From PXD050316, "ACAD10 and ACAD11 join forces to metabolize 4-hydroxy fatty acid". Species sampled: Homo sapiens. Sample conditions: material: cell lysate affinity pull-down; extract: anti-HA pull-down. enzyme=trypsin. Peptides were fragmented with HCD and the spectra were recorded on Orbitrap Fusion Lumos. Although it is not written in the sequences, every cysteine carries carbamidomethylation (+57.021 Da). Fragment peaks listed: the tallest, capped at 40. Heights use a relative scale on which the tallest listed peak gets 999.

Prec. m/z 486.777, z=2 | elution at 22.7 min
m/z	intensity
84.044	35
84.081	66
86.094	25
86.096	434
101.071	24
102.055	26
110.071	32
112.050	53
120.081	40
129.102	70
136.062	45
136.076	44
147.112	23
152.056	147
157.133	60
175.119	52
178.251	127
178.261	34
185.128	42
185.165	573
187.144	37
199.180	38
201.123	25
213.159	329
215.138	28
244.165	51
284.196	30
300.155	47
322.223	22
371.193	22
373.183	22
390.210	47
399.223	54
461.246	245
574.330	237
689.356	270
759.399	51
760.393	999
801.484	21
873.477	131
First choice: VLADIAQSR, 99%
Calculated mass: 971.5400 Da; Share of listed intensity explained: 78%; Species: Homo sapiens; Precursor neutral mass: 971.539 Da; Cleavage: one end was not made by the enzyme; Residues whose order the peaks leave open: Q7-S8
Fragment matches: y7 760.393, a2 185.165, Imm-L/I 86.096, b2 213.159, y6 689.356, y4 461.246, y5 574.330, y8 873.477, int. LA-CO 157.133, b4 399.223, y1 175.119, y3 390.210, int. LAD 300.155, int. LA 185.128, Imm-Q-NH3 84.044, b3 284.196, Imm-Q 101.071, int. ADIA 371.193, y3-NH3 373.183